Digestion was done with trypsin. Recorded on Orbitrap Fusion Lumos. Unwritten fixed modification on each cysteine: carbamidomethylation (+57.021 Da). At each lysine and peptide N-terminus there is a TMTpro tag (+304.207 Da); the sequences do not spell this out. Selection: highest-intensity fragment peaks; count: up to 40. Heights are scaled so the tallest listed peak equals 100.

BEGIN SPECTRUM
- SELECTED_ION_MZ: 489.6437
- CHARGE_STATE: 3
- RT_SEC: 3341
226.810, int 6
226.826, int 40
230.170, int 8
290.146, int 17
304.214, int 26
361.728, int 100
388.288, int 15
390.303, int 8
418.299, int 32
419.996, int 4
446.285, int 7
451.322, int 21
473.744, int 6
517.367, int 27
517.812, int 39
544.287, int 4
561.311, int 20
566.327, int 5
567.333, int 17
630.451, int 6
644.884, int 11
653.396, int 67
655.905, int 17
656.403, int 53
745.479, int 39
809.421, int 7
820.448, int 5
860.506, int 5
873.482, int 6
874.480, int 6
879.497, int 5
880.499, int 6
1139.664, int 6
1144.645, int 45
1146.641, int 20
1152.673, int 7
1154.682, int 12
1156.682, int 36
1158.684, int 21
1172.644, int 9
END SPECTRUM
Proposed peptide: LVLDDRK (confidence 0.99)
Chemical formula: C53[13C]14H117N13[15N]4O18; Neutral mass: 1465.909 Da; Stretches of unproven order: none
Matched peaks: 304.21 = y2(2+); 361.73 = y3(2+); 390.30 = a1; 418.30 = b1; 451.32 = y1; 517.37 = b2; 630.45 = b3; 745.48 = b4; 820.45 = y4-NH3; 860.51 = b5